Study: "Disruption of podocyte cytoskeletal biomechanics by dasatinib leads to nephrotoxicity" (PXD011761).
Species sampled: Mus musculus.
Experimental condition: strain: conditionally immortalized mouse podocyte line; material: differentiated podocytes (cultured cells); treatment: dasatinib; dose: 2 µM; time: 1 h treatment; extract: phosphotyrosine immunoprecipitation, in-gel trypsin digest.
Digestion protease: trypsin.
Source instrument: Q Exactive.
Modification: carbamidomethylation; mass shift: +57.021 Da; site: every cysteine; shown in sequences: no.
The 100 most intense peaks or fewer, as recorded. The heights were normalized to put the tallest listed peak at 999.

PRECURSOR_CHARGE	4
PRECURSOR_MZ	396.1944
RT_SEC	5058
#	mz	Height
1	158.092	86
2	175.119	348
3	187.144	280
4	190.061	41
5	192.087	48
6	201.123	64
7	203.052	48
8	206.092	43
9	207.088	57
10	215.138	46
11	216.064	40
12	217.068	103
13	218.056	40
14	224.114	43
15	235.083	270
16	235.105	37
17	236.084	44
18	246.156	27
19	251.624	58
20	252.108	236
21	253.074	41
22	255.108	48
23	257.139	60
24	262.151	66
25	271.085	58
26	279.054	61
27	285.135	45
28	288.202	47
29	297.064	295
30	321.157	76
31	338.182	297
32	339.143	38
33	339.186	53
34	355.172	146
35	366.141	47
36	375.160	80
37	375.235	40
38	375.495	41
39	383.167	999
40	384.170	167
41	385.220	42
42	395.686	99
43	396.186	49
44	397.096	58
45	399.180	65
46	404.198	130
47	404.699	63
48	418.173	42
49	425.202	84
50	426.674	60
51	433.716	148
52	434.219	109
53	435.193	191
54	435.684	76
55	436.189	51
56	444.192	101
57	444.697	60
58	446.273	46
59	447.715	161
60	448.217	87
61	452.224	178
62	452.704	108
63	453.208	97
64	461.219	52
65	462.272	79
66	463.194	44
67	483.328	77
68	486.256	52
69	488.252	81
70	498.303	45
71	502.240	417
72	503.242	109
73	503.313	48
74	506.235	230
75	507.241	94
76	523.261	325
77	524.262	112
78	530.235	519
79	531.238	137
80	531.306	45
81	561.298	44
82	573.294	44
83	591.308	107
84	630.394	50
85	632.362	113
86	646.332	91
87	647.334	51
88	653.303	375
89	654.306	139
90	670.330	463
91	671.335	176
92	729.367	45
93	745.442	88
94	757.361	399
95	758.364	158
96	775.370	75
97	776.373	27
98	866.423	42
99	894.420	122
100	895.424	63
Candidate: EDRFLNHFANYR - 0.99
Elemental formula: C71H100N22O20
Calculated mass: 1580.7484 Da
Explained intensity: 59%
From protein: NADH dehydrogenase [ubiquinone] 1 alpha subcomplex subunit 9, mitochondrial (Ndufa9, Q9DC69)
Taxon: Mus musculus
Peak annotations: 158.092 y1-NH3, 175.119 y1, 192.087 b3-H2O++, 224.114 NH-CO internal, 252.108 NH internal, 257.139 HF-CO internal, 285.135 HF internal, 321.157 y2-NH3, 338.182 y2, 339.186 y2 iso1, 383.167 b3-H2O, 384.170 b3-H2O iso1, 399.180 NHF internal, 404.198 y6++, 404.699 y6++ iso1, 435.193 y3-NH3, 447.715 b7-H2O++, 448.217 b7-H2O++ iso1, 452.224 y3, 452.704 y7-NH3++, 453.208 y7-NH3++ iso1, 461.219 y7++, 506.235 y4-NH3, 507.241 y4-NH3 iso1, 523.261 y4, 524.262 y4 iso1, 530.235 b4-H2O, 531.238 b4-H2O iso1, 531.306 RFLN internal, 653.303 y5-NH3, 654.306 y5-NH3 iso1, 670.330 y5, 671.335 y5 iso1, 757.361 b6-H2O, 758.364 b6-H2O iso1, 775.370 b6, 776.373 b6 iso1, 894.420 b7-H2O, 895.424 b7-H2O iso1